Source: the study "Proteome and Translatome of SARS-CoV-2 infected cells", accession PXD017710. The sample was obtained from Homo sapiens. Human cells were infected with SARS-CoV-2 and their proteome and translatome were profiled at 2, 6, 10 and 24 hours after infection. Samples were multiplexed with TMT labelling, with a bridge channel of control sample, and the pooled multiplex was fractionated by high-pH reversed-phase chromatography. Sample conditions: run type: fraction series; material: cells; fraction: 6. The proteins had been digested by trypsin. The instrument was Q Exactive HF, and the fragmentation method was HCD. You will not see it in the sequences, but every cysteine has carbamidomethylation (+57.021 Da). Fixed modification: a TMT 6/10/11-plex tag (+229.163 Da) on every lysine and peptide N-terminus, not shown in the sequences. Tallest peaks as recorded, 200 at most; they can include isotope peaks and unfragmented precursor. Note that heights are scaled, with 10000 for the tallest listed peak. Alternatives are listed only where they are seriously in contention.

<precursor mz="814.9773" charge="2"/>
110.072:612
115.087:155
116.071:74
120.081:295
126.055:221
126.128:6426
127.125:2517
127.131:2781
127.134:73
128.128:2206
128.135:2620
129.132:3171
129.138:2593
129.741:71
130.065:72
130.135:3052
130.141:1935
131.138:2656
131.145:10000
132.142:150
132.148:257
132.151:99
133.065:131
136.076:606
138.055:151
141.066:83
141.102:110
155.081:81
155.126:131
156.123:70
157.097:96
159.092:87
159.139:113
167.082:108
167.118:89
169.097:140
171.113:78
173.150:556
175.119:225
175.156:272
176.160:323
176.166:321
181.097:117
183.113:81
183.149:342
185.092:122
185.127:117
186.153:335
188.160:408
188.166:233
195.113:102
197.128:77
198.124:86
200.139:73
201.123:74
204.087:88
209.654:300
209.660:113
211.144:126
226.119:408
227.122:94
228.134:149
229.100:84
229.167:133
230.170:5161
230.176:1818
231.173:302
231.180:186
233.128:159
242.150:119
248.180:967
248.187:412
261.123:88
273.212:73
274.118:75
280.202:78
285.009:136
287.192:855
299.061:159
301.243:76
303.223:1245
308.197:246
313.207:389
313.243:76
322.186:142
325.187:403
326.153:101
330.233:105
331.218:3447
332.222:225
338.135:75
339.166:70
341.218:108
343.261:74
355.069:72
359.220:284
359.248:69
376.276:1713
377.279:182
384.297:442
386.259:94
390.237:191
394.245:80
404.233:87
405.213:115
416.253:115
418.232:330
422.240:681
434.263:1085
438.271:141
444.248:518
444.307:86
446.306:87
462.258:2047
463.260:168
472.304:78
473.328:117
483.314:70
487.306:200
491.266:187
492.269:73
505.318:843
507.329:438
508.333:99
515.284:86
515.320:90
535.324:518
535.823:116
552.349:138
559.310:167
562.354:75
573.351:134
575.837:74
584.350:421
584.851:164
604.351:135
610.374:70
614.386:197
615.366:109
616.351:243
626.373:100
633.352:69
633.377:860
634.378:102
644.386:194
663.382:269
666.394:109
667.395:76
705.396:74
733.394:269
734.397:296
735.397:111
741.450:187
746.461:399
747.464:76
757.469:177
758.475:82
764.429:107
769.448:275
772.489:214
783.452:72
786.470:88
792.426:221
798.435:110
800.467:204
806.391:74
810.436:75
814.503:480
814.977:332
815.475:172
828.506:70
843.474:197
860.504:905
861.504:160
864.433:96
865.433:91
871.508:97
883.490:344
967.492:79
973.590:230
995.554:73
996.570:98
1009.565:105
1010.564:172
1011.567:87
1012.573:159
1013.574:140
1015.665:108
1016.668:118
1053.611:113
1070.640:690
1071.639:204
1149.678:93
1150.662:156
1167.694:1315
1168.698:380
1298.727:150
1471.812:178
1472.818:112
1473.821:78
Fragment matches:
131.145	tag reporter
126.128	tag reporter
230.170	cleaved tag
331.218	b1
129.132	tag reporter
130.135	tag reporter
127.131	tag reporter
131.138	tag reporter
128.135	tag reporter
129.138	tag reporter
127.125	tag reporter
128.128	tag reporter
462.258	b2
130.141	tag reporter
376.276	y1
1167.694	y8
303.223	a1
434.263	a2
860.504	y5
633.377	y3
505.318	y2
1070.640	y7
422.240	y5-NH3^2+
535.324	int PPINL
444.248	b2-H2O
584.350	y8^2+
325.187	int PIN
746.461	y4
1168.698	y8 M+1
883.490	b6
183.149	int PI-CO
814.977	prec^2+
231.173	cleaved tag M+1
769.448	b5
663.382	int PPINLQ
132.148	tag reporter M+1
308.197	int PPI
616.351	y3-NH3
973.590	y6
332.222	b1 M+1
1071.639	y7 M+1
487.306	y2-H2O
843.474	y5-NH3
741.450	a5
377.279	y1 M+1
815.475	prec^2+ M+1
463.260	b2 M+1
559.310	b3
584.851	y8^2+ M+1
861.504	y5 M+1
1150.662	y8-NH3
1298.727	y9
132.142	tag reporter M+1
228.134	int IN
438.271	int PINL
211.144	int PI
242.150	int LQ
1053.611	y7-NH3
615.366	y3-H2O
341.218	int INL
195.113	int PP
634.378	y3 M+1
326.153	int MPP
996.570	b7
1149.678	y8-H2O
167.118	int PP-CO
229.100	int MP
747.464	y4 M+1
575.837	y8-NH3^2+
200.139	int IN-CO
127.134	tag reporter
359.248	y1-NH3
Sequence: TMPPINLQEK
Match confidence: 99%
Runners-up: nothing close
Calculated monoisotopic mass: 1627.9373 Da | Error: +1.7 ppm | Cleavages seen: 9 of 9 | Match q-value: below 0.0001 | From protein: Enhancer of mRNA-decapping protein 4 (EDC4, Q6P2E9) | Residues: 68-77 | Species: Homo sapiens